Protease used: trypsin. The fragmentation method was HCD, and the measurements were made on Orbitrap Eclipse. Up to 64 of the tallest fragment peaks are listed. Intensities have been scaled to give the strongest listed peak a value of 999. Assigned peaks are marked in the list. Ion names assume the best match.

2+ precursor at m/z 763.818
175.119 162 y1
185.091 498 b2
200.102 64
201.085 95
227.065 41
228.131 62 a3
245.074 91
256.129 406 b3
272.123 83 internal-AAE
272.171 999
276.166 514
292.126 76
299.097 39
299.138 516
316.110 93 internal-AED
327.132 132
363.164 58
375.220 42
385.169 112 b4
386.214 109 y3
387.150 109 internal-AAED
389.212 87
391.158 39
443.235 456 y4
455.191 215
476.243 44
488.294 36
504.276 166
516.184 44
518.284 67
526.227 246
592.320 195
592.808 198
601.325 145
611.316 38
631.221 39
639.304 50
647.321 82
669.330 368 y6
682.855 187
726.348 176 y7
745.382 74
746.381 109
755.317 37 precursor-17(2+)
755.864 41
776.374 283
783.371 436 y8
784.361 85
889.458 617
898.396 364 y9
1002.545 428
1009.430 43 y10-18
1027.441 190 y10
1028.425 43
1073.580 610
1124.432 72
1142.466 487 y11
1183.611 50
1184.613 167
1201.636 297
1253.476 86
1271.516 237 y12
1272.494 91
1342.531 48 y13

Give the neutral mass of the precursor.
Applying (m/z − 1.00728) × 2 yields 1525.621 Da.

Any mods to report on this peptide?
Yes, the peptide carries acetylation on the N-terminus.

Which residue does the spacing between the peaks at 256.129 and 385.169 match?
The distance between the peaks is 129.040, which fits the residue mass of glutamate (E), 129.043.

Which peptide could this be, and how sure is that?
[+42.0106]-AAAEDEDGGPEGPNR, very strong
Looks chimeric with: YYQAILEENKEK [z=2] - 327.13: b2, 455.19: b3, 526.23: b4, 776.37: y6, 889.46: y7, 1002.55: y8, 1073.58: y9, 1201.64: y10